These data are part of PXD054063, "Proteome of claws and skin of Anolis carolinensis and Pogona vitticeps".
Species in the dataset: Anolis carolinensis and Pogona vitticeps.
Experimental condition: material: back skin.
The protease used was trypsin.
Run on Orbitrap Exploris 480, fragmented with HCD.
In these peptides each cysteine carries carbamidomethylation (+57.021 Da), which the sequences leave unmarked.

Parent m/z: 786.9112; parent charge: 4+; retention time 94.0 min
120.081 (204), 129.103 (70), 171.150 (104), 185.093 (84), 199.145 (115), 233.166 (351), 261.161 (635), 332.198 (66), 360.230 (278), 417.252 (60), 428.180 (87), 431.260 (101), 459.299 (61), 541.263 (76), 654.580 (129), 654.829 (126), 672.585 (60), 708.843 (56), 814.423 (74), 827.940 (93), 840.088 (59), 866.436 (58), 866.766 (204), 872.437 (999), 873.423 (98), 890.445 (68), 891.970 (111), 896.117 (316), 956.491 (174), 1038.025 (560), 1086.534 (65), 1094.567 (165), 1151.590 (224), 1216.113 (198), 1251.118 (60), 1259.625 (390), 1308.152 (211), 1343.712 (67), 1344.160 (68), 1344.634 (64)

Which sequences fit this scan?
LFVVAPSENIYEQGLREIANSPHELYR
Conf.: 0.99
Runners-up: -

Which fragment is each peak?
120.081 imm F | 171.150 int. VV-CO | 185.093 int. PS | 199.145 int. VV | 233.166 a2 | 261.161 b2 | 360.230 b3 | 417.252 int. FVVA | 428.180 int. PSEN | 459.299 b4 | 541.263 int. PSENI | 814.423 y6 | 827.940 y14²⁺ | 840.088 y21³⁺ | 872.437 y22³⁺ | 891.970 y15²⁺ | 896.117 y23³⁺ | 956.491 y16²⁺ | 1038.025 y17²⁺ | 1086.534 y9 | 1094.567 y18²⁺ | 1151.590 y19²⁺ | 1216.113 y20²⁺ | 1251.118 y21-NH3²⁺ | 1259.625 y21²⁺ | 1308.152 y22²⁺

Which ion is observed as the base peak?
m/z 872.437 is due to y22³⁺, that is, the last 22 residues (PSENIYEQGLREIANSPHELYR), charge 3+.